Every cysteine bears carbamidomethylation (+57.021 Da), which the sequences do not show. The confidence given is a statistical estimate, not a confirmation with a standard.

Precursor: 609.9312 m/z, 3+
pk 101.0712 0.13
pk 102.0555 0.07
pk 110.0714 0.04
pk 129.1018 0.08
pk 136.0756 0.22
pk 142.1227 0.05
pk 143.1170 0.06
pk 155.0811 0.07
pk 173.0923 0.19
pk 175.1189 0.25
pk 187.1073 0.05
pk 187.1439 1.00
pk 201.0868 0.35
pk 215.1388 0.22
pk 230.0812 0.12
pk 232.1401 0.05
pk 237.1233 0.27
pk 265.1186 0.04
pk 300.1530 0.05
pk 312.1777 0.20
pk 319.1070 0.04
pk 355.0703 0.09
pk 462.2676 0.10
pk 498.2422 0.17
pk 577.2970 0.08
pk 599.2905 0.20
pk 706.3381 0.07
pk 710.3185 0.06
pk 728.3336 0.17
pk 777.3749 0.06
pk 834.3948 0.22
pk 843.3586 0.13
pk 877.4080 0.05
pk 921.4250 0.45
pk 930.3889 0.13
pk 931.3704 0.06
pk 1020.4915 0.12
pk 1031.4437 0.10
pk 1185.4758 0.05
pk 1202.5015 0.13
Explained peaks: 175.1189: y1, 312.1777: y2, 498.2422: y4, 599.2905: y5, 728.3336: y6, 843.3586: y7, 930.3889: y8, 1031.4437: y9, 1202.5015: y11, 215.1388: b2, 710.3185: y6-18, 1185.4758: y11-17, 834.3948: b8-64, 921.4250: b9-64, 187.1439: a2, 237.1233: int. TY-28, 265.1186: int. TY, 319.1070: int. M(+15.99)GN, 102.0555: immonium E, 110.0714: immonium H, 136.0756: immonium Y
Top candidate: TLTYM(+15.99)GNTSDETGEHR (99%)
Molecular formula: C73H114N22O31S
Theoretical neutral mass: 1826.7741 Da
Precursor mass error: -1.3 ppm
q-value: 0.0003
Protein match: Enoyl reductase (ER) domain-containing protein (PHATRDRAFT_30246, B7GA85)
Protein's organism: Phaeodactylum tricornutum
Neutral mass: 1826.772 Da

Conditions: This sample is of Phaeodactylum tricornutum origin. 20 µg protein stacked in NuPAGE gel, in-gel trypsin digestion, tip-based strong cation exchange into 4 fractions, C18 desalting; nanoLC (Reprosil C18, 140 min gradient) on Q Exactive HF, data-dependent MS/MS. Sample conditions: strain: Pt1 CCMP2561; material: cells; time: 7 days. The protein sample was treated with trypsin for digestion. The fragmentation method was HCD, and the measurements were made on Q Exactive HF.